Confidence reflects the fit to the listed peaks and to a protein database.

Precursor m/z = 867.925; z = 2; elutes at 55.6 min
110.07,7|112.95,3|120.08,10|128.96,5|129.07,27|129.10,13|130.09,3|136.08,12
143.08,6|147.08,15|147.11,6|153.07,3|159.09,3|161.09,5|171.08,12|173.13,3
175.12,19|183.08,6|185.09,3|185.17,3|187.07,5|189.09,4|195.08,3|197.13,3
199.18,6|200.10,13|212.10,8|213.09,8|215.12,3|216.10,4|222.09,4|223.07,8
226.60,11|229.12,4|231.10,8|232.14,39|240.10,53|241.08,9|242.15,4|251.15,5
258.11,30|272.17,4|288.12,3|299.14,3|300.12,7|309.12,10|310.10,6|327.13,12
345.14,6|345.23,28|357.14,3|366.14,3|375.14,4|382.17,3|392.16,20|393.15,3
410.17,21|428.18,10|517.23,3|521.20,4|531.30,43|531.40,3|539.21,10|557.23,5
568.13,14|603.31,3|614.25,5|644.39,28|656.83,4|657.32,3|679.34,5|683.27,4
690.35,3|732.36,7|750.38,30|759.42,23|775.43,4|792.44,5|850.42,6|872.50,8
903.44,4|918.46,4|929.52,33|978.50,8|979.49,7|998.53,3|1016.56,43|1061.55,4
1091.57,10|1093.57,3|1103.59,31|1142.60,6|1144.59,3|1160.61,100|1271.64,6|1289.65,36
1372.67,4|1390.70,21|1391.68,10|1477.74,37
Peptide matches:
1. EQSTEGSSGLDIWLGR, probability 99%
Mods: none
Chemical formula: C73H115N21O28
Calculated monoisotopic mass: 1733.8220 Da
Intensity explained: 60%
Backbone bonds with an ion: 14 of 15
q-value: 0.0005
Precursor neutral mass: 1733.835 Da
Peptide ends: one end was not made by the enzyme
Residues whose order the peaks leave open: E1-Q2
Labelled peaks: 159.09 Imm-W, 161.09 int(ST-CO), 171.08 int(ST-H2O), 175.12 y1, 187.07 int(EG), 189.09 int(ST), 213.09 int(TE-H2O), 216.10 int(QS), 229.12 int(LD), 231.10 int(TE), 232.14 y2, 240.10 b2-H2O, 241.08 b2-NH3, 258.11 b2, 288.12 int(TEG), 327.13 b3-H2O, 345.14 b3, 345.23 y3, 428.18 b4-H2O, 531.30 y4, 557.23 b5-H2O, 644.39 y5, 759.42 y6, 872.50 y7, 929.52 y8, 1016.56 y9, 1103.59 y10, 1142.60 y11-H2O, 1160.61 y11, 1271.64 y12-H2O, 1289.65 y12, 1390.70 y13, 1477.74 y14

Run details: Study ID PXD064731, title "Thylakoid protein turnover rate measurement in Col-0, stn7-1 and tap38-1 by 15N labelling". Sample species: Arabidopsis thaliana. Conditions of this sample: strain: Col-0; genotype: wild type; treatment: 15N metabolic labelling. The sample was digested using trypsin. MS2 spectra: HCD, acquired on Orbitrap Exploris 240.